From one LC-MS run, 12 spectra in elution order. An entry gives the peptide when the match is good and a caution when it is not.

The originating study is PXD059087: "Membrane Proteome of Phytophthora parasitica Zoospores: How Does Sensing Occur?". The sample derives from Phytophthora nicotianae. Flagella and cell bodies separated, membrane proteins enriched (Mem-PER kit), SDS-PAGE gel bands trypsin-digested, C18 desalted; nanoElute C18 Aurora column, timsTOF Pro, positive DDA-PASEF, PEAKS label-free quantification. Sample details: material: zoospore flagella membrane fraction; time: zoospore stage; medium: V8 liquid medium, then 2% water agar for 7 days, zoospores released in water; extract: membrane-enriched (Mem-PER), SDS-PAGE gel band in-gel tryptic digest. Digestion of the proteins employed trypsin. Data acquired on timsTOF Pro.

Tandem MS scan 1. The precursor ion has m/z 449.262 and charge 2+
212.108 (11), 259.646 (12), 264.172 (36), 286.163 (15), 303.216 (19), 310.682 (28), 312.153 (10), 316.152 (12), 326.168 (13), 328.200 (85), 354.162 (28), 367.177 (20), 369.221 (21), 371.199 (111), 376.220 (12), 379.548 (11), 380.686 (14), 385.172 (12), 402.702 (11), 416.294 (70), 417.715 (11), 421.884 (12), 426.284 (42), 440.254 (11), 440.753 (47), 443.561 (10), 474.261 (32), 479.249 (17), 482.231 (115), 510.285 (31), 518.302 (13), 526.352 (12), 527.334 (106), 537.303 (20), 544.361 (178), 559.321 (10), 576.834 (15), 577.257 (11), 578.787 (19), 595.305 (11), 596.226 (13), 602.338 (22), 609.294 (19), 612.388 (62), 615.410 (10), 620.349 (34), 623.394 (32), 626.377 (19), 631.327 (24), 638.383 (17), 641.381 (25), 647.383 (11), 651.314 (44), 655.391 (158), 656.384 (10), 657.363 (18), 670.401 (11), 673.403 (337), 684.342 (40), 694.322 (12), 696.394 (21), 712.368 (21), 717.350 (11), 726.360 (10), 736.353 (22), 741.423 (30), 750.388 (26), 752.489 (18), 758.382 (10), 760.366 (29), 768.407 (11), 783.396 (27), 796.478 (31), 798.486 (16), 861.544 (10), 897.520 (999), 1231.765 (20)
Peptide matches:
#1 Q[-17.0265]IEQLKR, probability 0.45
Identified fragments:
y4-NH3 2+ 264.172
y2 303.216
a3 326.168
y5-H2O 2+ 328.200
b3 354.162
y3 416.294
precursor-H2O 2+ 440.254
precursor-NH3 2+ 440.753
b4 482.231
y4-H2O 526.352
y4-NH3 527.334
y4 544.361
b5 595.305
y5-H2O 655.391
y5-NH3 656.384
y5 673.403
precursor 897.520

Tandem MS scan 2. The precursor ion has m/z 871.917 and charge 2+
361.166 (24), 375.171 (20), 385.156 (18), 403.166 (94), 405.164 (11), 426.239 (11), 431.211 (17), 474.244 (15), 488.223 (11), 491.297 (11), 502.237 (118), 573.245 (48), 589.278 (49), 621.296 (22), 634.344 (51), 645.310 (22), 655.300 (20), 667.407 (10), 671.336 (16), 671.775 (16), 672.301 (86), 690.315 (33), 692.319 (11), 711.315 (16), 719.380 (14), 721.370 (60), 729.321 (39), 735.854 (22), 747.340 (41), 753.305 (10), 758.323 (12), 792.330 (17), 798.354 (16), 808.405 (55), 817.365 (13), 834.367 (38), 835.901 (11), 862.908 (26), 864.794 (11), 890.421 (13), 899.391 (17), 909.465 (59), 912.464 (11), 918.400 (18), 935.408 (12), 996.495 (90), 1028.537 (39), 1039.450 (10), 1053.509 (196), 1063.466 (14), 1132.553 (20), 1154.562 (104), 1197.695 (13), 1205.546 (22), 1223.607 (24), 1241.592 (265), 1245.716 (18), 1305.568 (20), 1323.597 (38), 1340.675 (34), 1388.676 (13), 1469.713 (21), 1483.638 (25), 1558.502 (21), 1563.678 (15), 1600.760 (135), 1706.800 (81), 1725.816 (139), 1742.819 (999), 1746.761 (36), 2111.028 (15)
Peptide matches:
#1 AAMEVSTGSTSSGSTEIK, probability 0.99
Backbone bonds with an ion: 12 of 17; Specificity: one end was not made by the enzyme
Identified fragments:
a4 375.171
b4-H2O 385.156
b4 403.166
a5 474.244
b5 502.237
b6 589.278
y13 2+ 621.296
y6 634.344
b7-H2O 672.301
b7 690.315
y7 721.370
b8-H2O 729.321
b8 747.340
y8 808.405
b9 834.367
precursor-H2O 2+ 862.908
y9 909.465
b10 935.408
y10 996.495
y11 1053.509
y12 1154.562
y13 1241.592
y14 1340.675
y15 1469.713
b16 1483.638
y16 1600.760
precursor 1742.819

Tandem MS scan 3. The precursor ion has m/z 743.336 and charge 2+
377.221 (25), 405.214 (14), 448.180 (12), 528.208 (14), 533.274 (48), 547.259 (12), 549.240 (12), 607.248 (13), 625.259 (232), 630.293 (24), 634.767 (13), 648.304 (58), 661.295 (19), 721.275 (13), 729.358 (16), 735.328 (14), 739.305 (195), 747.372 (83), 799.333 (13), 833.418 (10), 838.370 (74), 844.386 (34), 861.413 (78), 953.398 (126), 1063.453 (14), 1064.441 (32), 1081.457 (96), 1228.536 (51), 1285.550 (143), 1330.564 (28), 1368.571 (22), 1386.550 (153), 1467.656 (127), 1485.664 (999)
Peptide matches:
#1 VTGFQDVNPQDEH, probability 0.99
Backbone bonds with an ion: 8 of 12; Specificity: one end was not made by the enzyme
Identified fragments:
a4 377.221
b4 405.214
y4 528.208
b5 533.274
y5-H2O 607.248
y5 625.259
b6-H2O 630.293
y11-NH3 2+ 634.767
b6 648.304
b7-H2O 729.358
y6 739.305
b7 747.372
a8 833.418
y7 838.370
b8-NH3 844.386
b8 861.413
y8 953.398
y9-H2O 1063.453
y9-NH3 1064.441
y9 1081.457
y10 1228.536
y11 1285.550
y12-H2O 1368.571
precursor 1485.664

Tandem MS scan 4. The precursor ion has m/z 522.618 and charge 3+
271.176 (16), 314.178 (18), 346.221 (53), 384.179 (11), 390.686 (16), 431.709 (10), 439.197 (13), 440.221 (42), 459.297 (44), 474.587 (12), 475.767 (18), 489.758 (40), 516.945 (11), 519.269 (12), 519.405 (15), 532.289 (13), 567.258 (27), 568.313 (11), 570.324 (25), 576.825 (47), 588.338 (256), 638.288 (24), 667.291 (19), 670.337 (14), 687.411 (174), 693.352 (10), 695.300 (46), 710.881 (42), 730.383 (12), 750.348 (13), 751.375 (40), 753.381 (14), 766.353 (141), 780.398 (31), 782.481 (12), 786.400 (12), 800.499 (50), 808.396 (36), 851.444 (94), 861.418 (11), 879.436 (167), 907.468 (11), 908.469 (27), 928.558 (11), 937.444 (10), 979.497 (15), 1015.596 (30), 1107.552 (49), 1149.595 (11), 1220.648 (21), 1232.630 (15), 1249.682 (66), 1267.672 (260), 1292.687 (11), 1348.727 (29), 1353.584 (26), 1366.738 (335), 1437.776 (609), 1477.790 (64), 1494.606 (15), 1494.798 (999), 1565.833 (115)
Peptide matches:
#1 AGAVDHSQLVELAQK, probability 0.99
Backbone bonds with an ion: 12 of 14; Organism: Phytophthora nicotianae; Specificity: one end was not made by the enzyme
Identified fragments:
b9-NH3 2+ 431.709
int VDHS 439.197
b9 2+ 440.221
y4 459.297
b10 2+ 489.758
precursor-NH3 3+ 516.945
y10-NH3 2+ 568.313
y5-H2O 570.324
y10 2+ 576.825
y5 588.338
b7 638.288
y6 687.411
y13-NH3 2+ 710.881
b8 766.353
y7-H2O 782.481
y7 800.499
a9 851.444
b9-H2O 861.418
b9 879.436
y8 928.558
y9 1015.596
b11 1107.552
b12 1220.648
y11 1267.672
y12-H2O 1348.727
y12 1366.738
y13 1437.776
y14-NH3 1477.790
y14 1494.798
precursor 1565.833

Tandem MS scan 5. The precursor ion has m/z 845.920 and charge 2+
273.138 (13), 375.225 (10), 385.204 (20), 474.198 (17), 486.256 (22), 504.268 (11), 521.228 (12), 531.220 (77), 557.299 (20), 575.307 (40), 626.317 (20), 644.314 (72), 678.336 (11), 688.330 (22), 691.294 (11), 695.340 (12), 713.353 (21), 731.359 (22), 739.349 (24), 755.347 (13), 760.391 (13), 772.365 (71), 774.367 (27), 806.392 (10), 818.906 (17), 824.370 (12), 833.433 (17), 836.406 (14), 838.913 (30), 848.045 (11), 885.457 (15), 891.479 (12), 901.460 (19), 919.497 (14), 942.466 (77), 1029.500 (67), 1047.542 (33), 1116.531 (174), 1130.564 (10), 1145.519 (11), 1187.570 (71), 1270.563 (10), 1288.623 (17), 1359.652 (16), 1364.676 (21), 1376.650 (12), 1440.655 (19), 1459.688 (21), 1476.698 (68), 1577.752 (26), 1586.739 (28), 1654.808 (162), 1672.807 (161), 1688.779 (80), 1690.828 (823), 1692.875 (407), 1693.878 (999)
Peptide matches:
#1 LTTSTASSGLQLGSD[-18.0106]DR, probability 0.35
#2 LTTSTASSGLQLGSDD[-18.0106]R, probability 0.35
#3 LTTSTASSGLQLGS[-18.0106]DDR, probability 0.15
Localization is not certain.
Identified fragments (best match):
y4 474.198
b5-H2O 486.256
b5 504.268
y5 531.220
b6-H2O 557.299
b6 575.307
y14 2+ 688.330
b8-H2O 731.359
y7-NH3 755.347
y7 772.365
b9 806.392
y8 885.457
b10-H2O 901.460
y9 942.466
y10 1029.500
b11 1047.542
y11 1116.531
y12 1187.570
y13 1288.623
y15-NH3 1459.688
y15 1476.698
y16 1577.752
precursor 1690.828

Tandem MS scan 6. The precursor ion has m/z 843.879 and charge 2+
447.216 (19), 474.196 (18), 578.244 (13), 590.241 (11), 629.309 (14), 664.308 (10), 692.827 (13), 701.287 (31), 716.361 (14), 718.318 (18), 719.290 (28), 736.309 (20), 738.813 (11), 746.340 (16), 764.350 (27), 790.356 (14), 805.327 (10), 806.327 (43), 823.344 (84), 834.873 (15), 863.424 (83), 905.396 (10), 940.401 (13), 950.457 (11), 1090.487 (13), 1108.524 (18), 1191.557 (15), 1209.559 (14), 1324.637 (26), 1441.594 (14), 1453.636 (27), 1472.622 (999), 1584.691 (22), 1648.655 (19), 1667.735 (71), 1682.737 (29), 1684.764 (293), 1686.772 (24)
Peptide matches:
#1 FAIDTTDGTTEETER selected as M+1, probability 0.50
Identified fragments:
b4 447.216
b7-H2O 746.340
b7 764.350
precursor-NH3 2+ 834.873
y8-NH3 905.396

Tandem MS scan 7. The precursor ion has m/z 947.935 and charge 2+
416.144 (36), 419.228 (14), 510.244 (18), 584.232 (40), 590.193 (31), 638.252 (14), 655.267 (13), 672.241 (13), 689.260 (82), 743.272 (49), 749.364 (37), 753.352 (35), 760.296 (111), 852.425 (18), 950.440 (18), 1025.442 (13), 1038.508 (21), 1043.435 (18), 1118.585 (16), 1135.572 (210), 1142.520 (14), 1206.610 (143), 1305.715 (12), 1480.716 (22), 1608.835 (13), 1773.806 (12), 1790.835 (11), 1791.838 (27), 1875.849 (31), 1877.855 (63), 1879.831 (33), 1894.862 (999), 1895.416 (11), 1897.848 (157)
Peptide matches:
#1 NDGEC[+71.0371]VAPSVVENFESK, probability 0.40
Identified fragments:
b4 416.144
b5 590.193
b6-NH3 672.241
b6 689.260
b7-NH3 743.272
y6 753.352
b7 760.296
y7 852.425
b10-H2O 1025.442
y9 1038.508
y10 1135.572
b11 1142.520
y11 1206.610
precursor 1894.862

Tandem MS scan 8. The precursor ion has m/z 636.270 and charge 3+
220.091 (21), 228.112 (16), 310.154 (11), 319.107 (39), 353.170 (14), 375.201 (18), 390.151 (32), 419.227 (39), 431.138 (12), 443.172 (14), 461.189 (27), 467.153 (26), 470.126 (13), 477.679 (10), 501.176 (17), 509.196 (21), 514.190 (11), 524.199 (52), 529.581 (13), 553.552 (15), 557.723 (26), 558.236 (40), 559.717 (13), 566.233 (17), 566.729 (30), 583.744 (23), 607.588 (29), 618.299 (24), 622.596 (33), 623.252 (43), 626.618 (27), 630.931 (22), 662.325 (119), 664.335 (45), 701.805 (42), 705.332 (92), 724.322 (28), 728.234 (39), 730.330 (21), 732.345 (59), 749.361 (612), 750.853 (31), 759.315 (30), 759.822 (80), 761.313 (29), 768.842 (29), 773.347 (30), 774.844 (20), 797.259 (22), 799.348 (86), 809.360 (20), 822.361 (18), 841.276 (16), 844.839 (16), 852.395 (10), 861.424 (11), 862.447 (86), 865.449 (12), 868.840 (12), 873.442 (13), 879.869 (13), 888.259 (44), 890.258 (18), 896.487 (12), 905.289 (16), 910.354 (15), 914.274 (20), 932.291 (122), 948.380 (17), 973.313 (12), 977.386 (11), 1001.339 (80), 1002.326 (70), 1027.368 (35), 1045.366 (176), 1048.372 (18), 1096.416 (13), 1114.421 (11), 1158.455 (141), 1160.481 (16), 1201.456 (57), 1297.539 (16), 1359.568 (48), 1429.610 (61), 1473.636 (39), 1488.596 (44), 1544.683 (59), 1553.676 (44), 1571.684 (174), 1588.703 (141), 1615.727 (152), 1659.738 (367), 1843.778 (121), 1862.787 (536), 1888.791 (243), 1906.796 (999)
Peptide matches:
#1 SC[+57.0215]AAAGTEC[+57.0215]LISGWGNTK + an aluminium ion in place of three protons (+23.958 Da) (site open), probability 0.90
Organism: Sus scrofa
Identified fragments:
b3 319.107
b4 390.151
y4 419.227
b5-H2O 443.172
b5 461.189
y6 662.325
y7-NH3 732.345
y7 749.361
y8 862.447
b9-H2O 914.274
b9 932.291
b10-H2O 1027.368
b10 1045.366
b11 1158.455
y13-NH3 1429.610
b14 1488.596
y15-NH3 1571.684
y15 1588.703
y16 1659.738

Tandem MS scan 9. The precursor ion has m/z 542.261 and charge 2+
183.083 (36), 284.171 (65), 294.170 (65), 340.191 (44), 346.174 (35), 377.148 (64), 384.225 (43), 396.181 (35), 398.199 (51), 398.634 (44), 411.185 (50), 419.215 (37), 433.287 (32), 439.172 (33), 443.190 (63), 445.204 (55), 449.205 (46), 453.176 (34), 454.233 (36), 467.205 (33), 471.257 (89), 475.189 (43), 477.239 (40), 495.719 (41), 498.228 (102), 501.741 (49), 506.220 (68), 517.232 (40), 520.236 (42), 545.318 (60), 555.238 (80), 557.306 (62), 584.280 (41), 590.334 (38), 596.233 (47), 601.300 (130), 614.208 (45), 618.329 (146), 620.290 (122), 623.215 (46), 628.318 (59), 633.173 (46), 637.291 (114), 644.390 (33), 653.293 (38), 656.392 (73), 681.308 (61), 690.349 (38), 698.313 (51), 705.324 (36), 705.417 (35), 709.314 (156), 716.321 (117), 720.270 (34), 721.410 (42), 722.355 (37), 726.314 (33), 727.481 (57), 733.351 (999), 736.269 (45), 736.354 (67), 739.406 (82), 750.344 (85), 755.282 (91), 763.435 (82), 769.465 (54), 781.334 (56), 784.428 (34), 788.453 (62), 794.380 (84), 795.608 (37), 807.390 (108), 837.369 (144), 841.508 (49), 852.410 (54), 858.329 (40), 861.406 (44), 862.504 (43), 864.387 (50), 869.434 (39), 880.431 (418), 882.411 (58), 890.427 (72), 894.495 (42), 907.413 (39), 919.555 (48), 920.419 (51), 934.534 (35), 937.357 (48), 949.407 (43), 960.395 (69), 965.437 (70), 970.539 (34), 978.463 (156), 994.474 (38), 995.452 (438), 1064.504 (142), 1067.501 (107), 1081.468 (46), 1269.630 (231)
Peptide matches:
#1 N[+0.9840]KINFDFNA, probability 0.60
#2 NKIN[+0.9840]FDFNA, probability 0.30
Localization is not certain.
Identified fragments (best match):
b3-NH3 340.191
int NFD 377.148
b4-NH3 454.233
b4 471.257
a5 590.334
y5-NH3 596.233
b5-NH3 601.300
b5 618.329
b6-NH3 716.321
b6 733.351
b7 880.431
b8 994.474

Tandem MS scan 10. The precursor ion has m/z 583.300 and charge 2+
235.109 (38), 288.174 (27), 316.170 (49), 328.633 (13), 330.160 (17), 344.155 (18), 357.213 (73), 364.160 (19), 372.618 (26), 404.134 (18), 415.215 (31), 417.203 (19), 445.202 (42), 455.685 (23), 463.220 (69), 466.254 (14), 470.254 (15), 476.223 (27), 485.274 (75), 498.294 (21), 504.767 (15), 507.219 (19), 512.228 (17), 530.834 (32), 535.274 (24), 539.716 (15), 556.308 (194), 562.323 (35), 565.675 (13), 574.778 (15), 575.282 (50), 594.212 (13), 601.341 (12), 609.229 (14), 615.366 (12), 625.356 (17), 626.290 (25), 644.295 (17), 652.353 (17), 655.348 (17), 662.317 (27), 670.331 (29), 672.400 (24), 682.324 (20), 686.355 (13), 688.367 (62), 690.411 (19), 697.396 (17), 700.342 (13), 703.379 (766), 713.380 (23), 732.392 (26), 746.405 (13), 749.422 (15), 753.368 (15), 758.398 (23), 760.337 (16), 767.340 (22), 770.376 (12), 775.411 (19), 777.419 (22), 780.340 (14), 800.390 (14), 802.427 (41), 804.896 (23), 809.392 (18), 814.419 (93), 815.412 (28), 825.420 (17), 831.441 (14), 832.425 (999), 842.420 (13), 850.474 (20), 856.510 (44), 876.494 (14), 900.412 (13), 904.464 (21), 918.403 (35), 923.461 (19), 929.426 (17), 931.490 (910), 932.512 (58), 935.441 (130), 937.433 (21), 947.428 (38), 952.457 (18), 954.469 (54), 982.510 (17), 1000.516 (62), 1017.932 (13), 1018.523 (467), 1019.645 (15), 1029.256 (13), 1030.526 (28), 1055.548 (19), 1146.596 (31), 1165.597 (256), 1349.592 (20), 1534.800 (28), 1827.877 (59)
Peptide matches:
#1 FSVEFAQLD[-18.0106]K, probability 0.85
Backbone bonds with an ion: 7 of 9
Identified fragments:
b2 235.109
b3-H2O 316.170
y3 357.213
b4-H2O 445.202
b4 463.220
y8 2+ 466.254
y4 485.274
y5 556.308
precursor-NH3 2+ 574.778
y6-NH3 686.355
y6 703.379
b7 809.392
y7-H2O 814.419
y7 832.425
b8-H2O 904.464
y8 931.490
y9-H2O 1000.516
y9 1018.523
precursor 1165.597

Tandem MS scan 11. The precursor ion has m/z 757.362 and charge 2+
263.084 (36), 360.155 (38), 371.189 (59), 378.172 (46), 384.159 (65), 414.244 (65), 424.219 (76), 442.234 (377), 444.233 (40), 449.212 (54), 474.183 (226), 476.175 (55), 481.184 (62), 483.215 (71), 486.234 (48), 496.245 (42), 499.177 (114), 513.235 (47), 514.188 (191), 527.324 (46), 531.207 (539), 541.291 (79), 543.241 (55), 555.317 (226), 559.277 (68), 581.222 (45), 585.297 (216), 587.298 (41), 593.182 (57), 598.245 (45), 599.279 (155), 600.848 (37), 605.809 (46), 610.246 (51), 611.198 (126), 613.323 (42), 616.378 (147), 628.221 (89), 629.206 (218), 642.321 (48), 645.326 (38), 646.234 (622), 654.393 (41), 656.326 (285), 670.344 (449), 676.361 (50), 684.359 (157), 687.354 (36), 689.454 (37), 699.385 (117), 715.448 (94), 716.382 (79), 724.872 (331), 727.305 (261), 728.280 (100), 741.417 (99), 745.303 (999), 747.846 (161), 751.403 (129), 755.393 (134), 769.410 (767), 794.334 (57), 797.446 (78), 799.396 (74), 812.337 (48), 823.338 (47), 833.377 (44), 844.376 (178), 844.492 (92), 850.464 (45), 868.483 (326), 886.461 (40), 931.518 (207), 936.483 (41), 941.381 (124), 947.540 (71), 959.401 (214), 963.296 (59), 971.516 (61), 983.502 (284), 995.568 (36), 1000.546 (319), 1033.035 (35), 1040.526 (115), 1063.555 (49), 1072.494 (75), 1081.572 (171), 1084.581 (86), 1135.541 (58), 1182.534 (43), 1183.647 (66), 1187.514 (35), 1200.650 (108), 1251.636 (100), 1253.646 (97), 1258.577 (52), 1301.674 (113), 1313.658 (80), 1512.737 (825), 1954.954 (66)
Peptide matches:
#1 AIAADIDVVDGPNDE, probability 0.99
Backbone bonds with an ion: 9 of 14; Specificity: one end was not made by the enzyme
Identified fragments:
y2 263.084
b5-H2O 424.219
b5 442.234
y4 474.183
y5-NH3 514.188
a6 527.324
y5 531.207
b6 555.317
y6-H2O 628.221
y6-NH3 629.206
y6 646.234
b7 670.344
y7-H2O 727.305
y7-NH3 728.280
a8 741.417
y7 745.303
b8-H2O 751.403
b8 769.410
y8 844.376
b9-H2O 850.464
b9 868.483
y9-H2O 941.381
y9 959.401
b10 983.502
b11 1040.526
y10 1072.494
y11 1187.514
b13 1251.636

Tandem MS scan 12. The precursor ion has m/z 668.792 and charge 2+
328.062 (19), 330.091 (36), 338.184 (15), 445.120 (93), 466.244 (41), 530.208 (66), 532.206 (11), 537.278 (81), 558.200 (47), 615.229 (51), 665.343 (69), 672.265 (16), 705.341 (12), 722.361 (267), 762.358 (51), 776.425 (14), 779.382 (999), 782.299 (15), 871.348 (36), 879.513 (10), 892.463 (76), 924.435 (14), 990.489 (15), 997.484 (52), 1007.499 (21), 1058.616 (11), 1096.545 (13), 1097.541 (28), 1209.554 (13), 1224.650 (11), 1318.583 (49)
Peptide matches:
#1 C[+39.9949]WDIGGQAQYR, probability 0.75
Identified fragments:
b2 330.091
y2 338.184
b3 445.120
y3 466.244
a4 530.208
y4 537.278
b4 558.200
b5 615.229
y5 665.343
y6-NH3 705.341
y6 722.361
y7-NH3 762.358
y7 779.382
b7-H2O 782.299
b8 871.348
y8 892.463
y9 1007.499